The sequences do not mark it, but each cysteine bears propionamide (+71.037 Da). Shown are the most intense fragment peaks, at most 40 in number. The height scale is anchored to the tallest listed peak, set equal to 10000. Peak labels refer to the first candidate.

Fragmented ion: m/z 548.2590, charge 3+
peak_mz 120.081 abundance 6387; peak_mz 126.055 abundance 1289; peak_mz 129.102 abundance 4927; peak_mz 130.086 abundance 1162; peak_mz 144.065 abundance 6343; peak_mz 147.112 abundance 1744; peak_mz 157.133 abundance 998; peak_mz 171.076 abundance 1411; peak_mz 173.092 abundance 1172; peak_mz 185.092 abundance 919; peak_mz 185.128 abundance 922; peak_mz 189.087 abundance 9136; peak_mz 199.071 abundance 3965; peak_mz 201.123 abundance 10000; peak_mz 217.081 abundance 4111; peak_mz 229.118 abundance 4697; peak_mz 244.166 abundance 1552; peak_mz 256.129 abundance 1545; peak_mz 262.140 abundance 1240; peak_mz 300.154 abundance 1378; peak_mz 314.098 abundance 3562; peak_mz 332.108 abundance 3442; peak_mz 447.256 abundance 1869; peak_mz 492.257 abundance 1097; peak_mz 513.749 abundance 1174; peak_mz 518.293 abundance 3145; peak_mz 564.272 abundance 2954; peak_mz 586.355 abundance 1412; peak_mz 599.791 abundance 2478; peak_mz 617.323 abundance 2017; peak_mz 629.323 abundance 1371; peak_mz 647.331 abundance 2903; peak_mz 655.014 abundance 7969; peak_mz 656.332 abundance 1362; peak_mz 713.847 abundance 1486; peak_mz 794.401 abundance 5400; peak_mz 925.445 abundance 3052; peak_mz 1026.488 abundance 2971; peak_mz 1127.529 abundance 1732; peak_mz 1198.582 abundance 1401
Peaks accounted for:
147.112 → y1
262.140 → y2
447.256 → y4
518.293 → y5
647.331 → y6
794.401 → y7
925.445 → y8
1026.488 → y9
513.749 → y9++
1127.529 → y10
564.272 → y10++
1198.582 → y11
599.791 → y11++
656.332 → y12++
713.847 → y13++
217.081 → b2
332.108 → b3
129.102 → y1-H2O
130.086 → y1-NH3
629.323 → y6-H2O
199.071 → b2-H2O
314.098 → b3-H2O
189.087 → a2
157.133 → int. LA-CO
173.092 → int. AT
185.128 → int. LA
201.123 → int. DL-CO
229.118 → int. DL
300.154 → int. DLA
120.081 → imm(F)
Leading candidate: DTDLATTMFEAGKDK [near certain, 99%]
Formula: C69H111N17O27S | Intensity explained: 78% | Backbone bonds with an ion: 12 of 14 | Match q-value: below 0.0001 | Source protein: PDZ domain-containing protein GIPC2 (GIPC2, Q1JQD4) | Residues: 262-276 | Species: Bos taurus

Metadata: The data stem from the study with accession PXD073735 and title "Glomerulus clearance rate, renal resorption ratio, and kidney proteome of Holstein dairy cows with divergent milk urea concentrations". Sample origin: Bos taurus. The sample: strain: German Holstein; material: kidney cortex and medulla; medium: total mixed ration, 15% crude protein. Protein digestion was performed with trypsin. Analysis was carried out on Q Exactive HF.